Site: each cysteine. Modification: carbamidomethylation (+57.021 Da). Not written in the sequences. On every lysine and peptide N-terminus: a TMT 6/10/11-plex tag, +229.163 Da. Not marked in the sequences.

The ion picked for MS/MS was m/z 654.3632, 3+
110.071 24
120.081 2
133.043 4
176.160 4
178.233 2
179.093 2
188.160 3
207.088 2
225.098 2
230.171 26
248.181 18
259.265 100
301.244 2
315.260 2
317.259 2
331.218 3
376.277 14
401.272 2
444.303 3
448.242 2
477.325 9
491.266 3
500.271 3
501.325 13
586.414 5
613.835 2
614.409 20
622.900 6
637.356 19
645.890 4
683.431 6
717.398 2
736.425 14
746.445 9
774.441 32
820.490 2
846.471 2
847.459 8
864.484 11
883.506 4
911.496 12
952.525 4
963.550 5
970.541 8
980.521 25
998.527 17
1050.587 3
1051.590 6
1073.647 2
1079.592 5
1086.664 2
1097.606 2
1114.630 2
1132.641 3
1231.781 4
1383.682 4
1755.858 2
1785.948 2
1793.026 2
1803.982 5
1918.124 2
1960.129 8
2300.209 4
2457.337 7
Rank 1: TIGLCHSVQVCTK, firm, 99%
Modified residues: only the fixed ones
Elemental formula: C78[13C]8H147N21[15N]2O24S2
Monoisotopic mass: 1960.0640 Da
Matched intensity: 57%
Cleavages seen: 12 of 12
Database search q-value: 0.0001
Taxon: Bacillus subtilis
Neutral mass: 1960.068 Da
Fragment ions: 376.277 = y1; 477.325 = y2; 637.356 = y3; 736.425 = y4; 864.484 = y5; 963.550 = y6; 1050.587 = y7; 331.218 = b1; 444.303 = b2; 501.325 = b3; 614.409 = b4; 774.441 = b5; 911.496 = b6; 998.527 = b7; 1097.606 = b8; 846.471 = y5-H2O; 847.459 = y5-NH3; 980.521 = b7-H2O; 1079.592 = b8-H2O; 586.414 = a4; 746.445 = a5; 883.506 = a6; 970.541 = a7; 207.088 = int. HS-H2O; 225.098 = int. HS; 110.071 = imm H; 133.043 = imm C(cam); 230.171 = tag ion

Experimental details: The sample originates from Bacillus subtilis PY79. Conditions of this sample: strain: PY79; material: mature spores; extract: high pH reversed-phase peptide fraction; fraction: 6. Enzyme used for proteolysis: trypsin. Instrument for these spectra: Orbitrap Fusion.